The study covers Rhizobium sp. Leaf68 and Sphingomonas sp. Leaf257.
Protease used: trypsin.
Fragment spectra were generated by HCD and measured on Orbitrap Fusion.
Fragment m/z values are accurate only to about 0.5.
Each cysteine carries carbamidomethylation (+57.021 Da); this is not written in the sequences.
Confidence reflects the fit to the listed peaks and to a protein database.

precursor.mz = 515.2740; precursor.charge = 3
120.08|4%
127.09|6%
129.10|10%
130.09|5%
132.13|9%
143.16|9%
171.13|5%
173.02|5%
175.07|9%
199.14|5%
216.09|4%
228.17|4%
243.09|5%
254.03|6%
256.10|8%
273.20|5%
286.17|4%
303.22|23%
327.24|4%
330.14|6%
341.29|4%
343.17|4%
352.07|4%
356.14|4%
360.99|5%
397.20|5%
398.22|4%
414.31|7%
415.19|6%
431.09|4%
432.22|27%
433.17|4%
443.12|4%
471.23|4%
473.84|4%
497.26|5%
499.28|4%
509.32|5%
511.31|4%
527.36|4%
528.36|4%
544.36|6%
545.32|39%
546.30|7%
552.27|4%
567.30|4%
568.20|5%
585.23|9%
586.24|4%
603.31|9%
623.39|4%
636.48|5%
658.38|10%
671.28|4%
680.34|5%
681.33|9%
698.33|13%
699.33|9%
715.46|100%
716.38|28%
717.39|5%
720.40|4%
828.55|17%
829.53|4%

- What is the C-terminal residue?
  Arginine, R.

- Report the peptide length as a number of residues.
  Length: 14 residues.

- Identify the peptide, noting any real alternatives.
  #1 GDTSQNLIGLLEQR (confidence 99%)

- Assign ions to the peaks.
  173.02,b2
175.07,y1
256.10,b3-H2O
286.17,y2-NH3
303.22,y2
343.17,b4-H2O
432.22,y3
433.17,y3 13C
527.36,y4-H2O
545.32,y4
546.30,y4 13C
585.23,b6-H2O
603.31,b6
658.38,y5
698.33,b7-H2O or y6-NH3
715.46,y6
828.55,y7